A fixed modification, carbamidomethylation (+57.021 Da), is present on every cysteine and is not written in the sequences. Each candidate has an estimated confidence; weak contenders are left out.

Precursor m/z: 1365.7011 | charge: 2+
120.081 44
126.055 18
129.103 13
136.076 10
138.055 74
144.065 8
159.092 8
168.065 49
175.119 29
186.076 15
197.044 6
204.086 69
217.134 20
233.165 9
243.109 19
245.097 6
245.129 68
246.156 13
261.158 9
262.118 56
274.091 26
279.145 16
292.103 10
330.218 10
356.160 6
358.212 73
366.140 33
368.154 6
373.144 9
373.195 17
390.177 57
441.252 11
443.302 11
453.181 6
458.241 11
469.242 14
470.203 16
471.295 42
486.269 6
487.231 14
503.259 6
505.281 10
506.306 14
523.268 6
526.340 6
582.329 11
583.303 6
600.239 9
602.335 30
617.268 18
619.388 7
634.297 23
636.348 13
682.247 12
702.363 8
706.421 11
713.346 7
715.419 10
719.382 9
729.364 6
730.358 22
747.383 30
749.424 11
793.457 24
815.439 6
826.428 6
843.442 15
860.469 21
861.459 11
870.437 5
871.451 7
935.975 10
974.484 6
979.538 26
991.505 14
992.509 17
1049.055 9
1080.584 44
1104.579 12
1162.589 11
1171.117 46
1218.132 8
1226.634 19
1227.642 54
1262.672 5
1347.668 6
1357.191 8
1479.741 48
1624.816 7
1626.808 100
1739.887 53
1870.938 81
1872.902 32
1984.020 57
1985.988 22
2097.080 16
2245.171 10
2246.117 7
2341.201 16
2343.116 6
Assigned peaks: y1 = 175.119; y2 = 246.156; y4 = 506.306; y5 = 619.388; y6 = 706.421; y7 = 793.457; y8 = 979.538; y9 = 1080.584; y10 = 1227.642; y12 = 1479.741; y13 = 1626.808; y14 = 1739.887; y14²⁺ = 870.437; y15 = 1870.938; y15²⁺ = 935.975; y16 = 1984.020; y16²⁺ = 992.509; y17 = 2097.080; y17²⁺ = 1049.055; y19 = 2341.201; y19²⁺ = 1171.117; b2 = 262.118; b3 = 390.177; b4 = 487.231; b5 = 634.297; b6 = 747.383; b7 = 860.469; b8 = 991.505; b9 = 1104.579; y11-NH3 = 1347.668; y19-NH3²⁺ = 1162.589; y20-NH3²⁺ = 1226.634; b3-NH3 = 373.144; b4-NH3 = 470.203; b5-NH3 = 617.268; b6-H2O = 729.364; b6-NH3 = 730.358; b7-NH3 = 843.442; b8-NH3 = 974.484; a6 = 719.382; precursor-NH3²⁺ = 1357.191; int PF-CO = 217.134; int FI-CO = 233.165; int NQ = 243.109; int PF = 245.129; int FI = 261.158; int PFI = 358.212; int PFII = 471.295; int QPFI = 486.269; int FIIM = 505.281; int PFIIM = 602.335; int PFIIMI = 715.419; imm F = 120.081; imm W = 159.092
Proposed sequence: FNQPFIIMIFDHFTWSSLFLAR
Reliability: high, 99%
PTMs: none | Chemical formula: C134H188N30O30S | Calculated monoisotopic mass: 2729.3828 Da | Backbone bonds with an ion: 18 of 21 | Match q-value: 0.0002 | Protein match: Corticosteroid-binding globulin (SERPINA6, P08185) | Position in protein: 379-400 | Species: Homo sapiens | Measured neutral mass: 2729.388 Da | Stretches of unproven order: F1-N2, D11-H12, F19-L20

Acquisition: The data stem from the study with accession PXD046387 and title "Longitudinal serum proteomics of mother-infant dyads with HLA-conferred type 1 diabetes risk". This sample is of Homo sapiens origin. Sample conditions: material: serum; clinical group: HLA-conferred type 1 diabetes risk; time: time of delivery. The proteins had been digested by trypsin. Peptides were fragmented with HCD and the spectra were recorded on Q Exactive HF.